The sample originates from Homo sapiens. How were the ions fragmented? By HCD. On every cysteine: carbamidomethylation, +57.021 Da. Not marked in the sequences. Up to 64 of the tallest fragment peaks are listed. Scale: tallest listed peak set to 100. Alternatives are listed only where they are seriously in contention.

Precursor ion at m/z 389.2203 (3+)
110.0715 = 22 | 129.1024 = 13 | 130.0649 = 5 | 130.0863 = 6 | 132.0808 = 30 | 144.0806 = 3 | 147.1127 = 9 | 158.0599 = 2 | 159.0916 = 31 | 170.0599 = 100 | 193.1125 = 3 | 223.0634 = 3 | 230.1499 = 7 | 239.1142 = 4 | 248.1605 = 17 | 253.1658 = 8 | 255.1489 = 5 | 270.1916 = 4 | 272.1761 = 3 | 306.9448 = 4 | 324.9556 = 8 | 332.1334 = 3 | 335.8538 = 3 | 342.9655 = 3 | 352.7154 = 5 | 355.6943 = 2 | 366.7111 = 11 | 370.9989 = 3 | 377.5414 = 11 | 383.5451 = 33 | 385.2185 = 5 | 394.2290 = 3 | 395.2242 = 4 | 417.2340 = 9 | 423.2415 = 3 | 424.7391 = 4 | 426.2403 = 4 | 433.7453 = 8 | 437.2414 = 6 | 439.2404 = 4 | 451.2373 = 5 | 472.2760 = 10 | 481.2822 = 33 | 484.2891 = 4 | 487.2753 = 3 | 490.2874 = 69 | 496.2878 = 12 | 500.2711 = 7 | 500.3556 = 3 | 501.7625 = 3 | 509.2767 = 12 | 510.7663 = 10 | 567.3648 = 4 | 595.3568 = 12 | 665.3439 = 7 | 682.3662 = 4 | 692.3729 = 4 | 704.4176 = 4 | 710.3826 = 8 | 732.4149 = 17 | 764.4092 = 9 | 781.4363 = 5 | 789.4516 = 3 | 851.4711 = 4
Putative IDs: {"WLRPEVHTK": 0.99}
Modifications: none; Monoisotopic mass: 1164.6404 Da; Error: -1.1 ppm; Intensity explained: 51%; Measured neutral mass: 1164.639 Da
Assigned peaks: 147.11 [y1+] | 248.16 [y2+] | 385.22 [y3+] | 193.11 [y3++] | 484.29 [y4+] | 710.38 [y6+] | 355.69 [y6++] | 433.75 [y7++] | 490.29 [y8++] | 682.37 [b5+] | 781.44 [b6+] | 129.10 [y1-H2O+] | 130.09 [y1-NH3+] | 230.15 [y2-H2O+] | 692.37 [y6-H2O+] | 424.74 [y7-H2O++] | 481.28 [y8-H2O++] | 439.24 [b3-NH3+] | 665.34 [b5-NH3+] | 764.41 [b6-NH3+] | 451.24 [b7-NH3++] | 501.76 [b8-NH3++] | 272.18 [a2+] | 383.55 [p-NH3+++] | 239.11 [int(HT)] | 270.19 [int(LR)] | 496.29 [int(LRPE)] | 110.07 [imm. H] | 159.09 [imm. W]